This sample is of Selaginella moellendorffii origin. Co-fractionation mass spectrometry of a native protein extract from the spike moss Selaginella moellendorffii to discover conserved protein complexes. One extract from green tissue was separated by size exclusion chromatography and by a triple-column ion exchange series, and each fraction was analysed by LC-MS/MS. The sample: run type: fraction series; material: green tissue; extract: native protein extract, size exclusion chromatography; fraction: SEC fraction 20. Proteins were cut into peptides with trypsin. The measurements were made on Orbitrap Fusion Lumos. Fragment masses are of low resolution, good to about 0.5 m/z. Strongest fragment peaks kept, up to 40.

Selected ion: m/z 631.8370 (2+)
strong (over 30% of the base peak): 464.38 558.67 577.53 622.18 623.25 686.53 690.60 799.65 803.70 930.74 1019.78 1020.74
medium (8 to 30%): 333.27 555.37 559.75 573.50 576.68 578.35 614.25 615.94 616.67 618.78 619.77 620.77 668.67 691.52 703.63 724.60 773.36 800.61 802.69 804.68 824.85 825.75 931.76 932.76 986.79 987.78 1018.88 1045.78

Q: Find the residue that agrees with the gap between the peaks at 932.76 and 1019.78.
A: Peak-to-peak difference 87.02; matches serine (S), residue mass 87.03.

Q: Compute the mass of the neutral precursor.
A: A neutral mass of 1261.659 Da follows from (m/z − 1.00728) × 2.

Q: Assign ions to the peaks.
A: 333.27 y3 +DAK, 464.38 y4 +M, 577.53 y5 +I, 690.60 y6 +L, 803.70 y7 +L, 932.76 y8 +E, 1019.78 y9 +S, 573.50 b6, 686.53 b7 +L, 799.65 b8 +I, 930.74 b9 +M, 1045.78 b10 +D, 623.25 parent-18^2, 578.35 y5 iso1, 691.52 y6 iso1, 800.61 b8 iso1, 804.68 y7 iso1, 931.76 b9 iso1, 1020.74 y9 iso1

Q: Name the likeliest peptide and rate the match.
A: SGVSELLIMDAK
Conf.: high, 99%

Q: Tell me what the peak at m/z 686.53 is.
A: m/z 686.53 is b7: the first 7 residues (SGVSELL), charge 1+.

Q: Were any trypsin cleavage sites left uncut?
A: No site was missed.